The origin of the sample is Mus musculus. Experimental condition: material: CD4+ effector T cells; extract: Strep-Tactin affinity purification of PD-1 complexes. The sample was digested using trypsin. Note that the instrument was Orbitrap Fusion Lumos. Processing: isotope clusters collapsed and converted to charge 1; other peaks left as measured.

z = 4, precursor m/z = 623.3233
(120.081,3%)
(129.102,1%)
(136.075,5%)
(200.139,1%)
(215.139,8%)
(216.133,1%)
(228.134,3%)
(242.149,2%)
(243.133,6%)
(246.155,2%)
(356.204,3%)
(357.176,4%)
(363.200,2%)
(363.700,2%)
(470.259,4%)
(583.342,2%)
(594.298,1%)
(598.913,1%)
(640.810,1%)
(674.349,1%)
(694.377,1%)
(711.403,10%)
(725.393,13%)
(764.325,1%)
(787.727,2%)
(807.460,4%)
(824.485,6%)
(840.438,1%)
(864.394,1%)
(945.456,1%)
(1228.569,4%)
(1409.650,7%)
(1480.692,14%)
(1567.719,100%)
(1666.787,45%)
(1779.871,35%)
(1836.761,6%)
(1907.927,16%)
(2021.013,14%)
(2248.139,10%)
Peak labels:
y(2) +AR 246.155
y(10)^2 640.810
y(11) +E 1409.650
y(12) +A 1480.692
y(13) +S 1567.719
y(14) +V 1666.787
y(15) +L 1779.871
y(16) +Q 1907.927
y(17) +L 2021.013
y(17)^3 674.349
y(19) +NL 2248.139
b(2) +LE 243.133
b(3) +N 357.176
b(4) +L 470.259
b(5) +L 583.342
b(6) +Q 711.403
b(7) +L 824.485
y(16)-18^2 945.456
b(6)-17 694.377
b(7)-17 807.460
a(2) 215.139
int(NL-28) 200.139
int(NL) 228.134
int(LQ) 242.149
F immonium 120.081
Candidate peptides:
* LENLLQLVSAEDFEKEKEEAR	near certain, 99%
Modified residues: none
Precursor error: -0.3 ppm
Bond coverage: 11 of 20